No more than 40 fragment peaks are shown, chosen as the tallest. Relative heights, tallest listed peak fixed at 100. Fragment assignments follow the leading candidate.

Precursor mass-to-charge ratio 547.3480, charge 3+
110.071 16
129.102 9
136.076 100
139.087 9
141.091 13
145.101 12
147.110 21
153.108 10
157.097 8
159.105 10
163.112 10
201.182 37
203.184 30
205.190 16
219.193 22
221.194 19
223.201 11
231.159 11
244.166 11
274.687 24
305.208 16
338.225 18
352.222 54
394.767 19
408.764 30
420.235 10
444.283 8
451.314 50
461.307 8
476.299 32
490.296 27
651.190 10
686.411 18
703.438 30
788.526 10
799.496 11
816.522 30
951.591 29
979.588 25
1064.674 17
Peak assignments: 451.314 is y1, 274.687 is y2++, 461.307 is b1, 231.159 is b1++, 703.438 is b3, 352.222 is b3++, 816.522 is b4, 408.764 is b4++, 979.588 is b5, 490.296 is b5++, 686.411 is b3-NH3, 799.496 is b4-NH3, 788.526 is a4, 951.591 is a5, 136.076 is Y immonium
Peptide: [iTRAQ8plex]-RLELYLPK[iTRAQ8plex]
Estimated probability: 0.99
Next best: none close
PTMs: an iTRAQ 8-plex tag on the N-terminus and an iTRAQ 8-plex tag on K8
Monoisotopic mass: 1639.0282 Da
Error: -3.7 ppm
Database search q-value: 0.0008
Observed mass: 1639.022 Da
Order not shown by the fragments: L2-E3

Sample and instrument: Sampled organism(s): Capra hircus. The sample: strain: Anhui white goat; material: ovary; itraq mix: prepubertal and pubertal ovaries. The proteins were cleaved with trypsin. Recorded on Q Exactive HF.